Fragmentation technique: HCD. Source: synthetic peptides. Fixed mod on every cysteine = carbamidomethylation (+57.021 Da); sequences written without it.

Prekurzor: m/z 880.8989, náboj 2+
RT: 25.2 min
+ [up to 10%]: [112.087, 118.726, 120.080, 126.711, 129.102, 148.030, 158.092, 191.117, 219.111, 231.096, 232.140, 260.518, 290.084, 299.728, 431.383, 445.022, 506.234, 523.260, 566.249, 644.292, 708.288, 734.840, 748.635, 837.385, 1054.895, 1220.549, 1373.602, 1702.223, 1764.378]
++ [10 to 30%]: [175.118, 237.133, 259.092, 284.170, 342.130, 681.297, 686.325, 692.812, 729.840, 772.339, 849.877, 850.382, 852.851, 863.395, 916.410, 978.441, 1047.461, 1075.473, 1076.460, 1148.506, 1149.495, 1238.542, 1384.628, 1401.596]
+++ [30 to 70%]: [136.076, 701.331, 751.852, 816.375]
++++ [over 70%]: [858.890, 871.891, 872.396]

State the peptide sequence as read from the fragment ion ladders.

Precursor m/z 880.8989, charge 2+, neutral mass 1759.783 Da.

y series | from C-terminus | start H2O + H+ (19.018):
y1 175.118: +156.100 = R
y2 232.140: +57.022 = G
y4 523.260: +291.120 = a mass that would fit Q + Y
y5 686.325: +163.065 = Y
y7 916.410: +230.085 = a mass that would fit E + T
y8 1047.461: +131.051 = M
y9 1148.506: +101.045 = T
Going from the last y ion to the whole peptide (MH+): 612.28 = a gap that this step does not resolve

b ladder from the N-terminus, baseline proton = 1.007:
b2 259.092: +258.085 = possibly E + E
b? 1075.473: +816.381 = a gap that this step does not resolve
b? 1238.542: +163.069 = Y
b? 1401.596: +163.054 = Y
Delta mass, final b ion to full peptide (MH+ minus water): 341.18 = a gap that this step does not resolve

b 259.092 plus y 1148.506 differs from the neutral mass plus two protons by 354.20 = a gap that this step does not resolve
b 1401.596 plus y 232.140 differs from the neutral mass plus two protons by 128.06 = Q

These steps get as far as (258.085 Da)(354.20 Da)TM(230.085 Da)YYQGR, leaving the gaps open.

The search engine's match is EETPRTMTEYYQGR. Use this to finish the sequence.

258.085 = EE (calculated 258.085)
354.20 = TPR (calculated 354.202)
230.085 = TE (calculated 230.090)
Total: 1759.784 Da calculated, 1759.783 Da from the precursor.

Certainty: firm
Fragment assignments: imm. R-NH3 = 112.087 | imm. Y = 136.076 | y1-NH3 = 158.092 | y1 = 175.118 | a2 = 231.096 | y2 = 232.140 | b2 = 259.092 | b3-H2O = 342.130 | y4-NH3 = 506.234 | y4 = 523.260 | y10-NH3^2 = 644.292 | y5 = 686.325 | y11-NH3^2 = 692.812 | y11^2 = 701.331 | y12^2 = 751.852 | y13^2 = 816.375 | prec-H2O^2 = 871.891 | prec-H2O^2 13C = 872.396 | y7 = 916.410 | y8 = 1047.461 | b9 = 1075.473 | y9 = 1148.506 | b10 = 1238.542 | a11 = 1373.602 | y11-NH3 = 1384.628 | b11 = 1401.596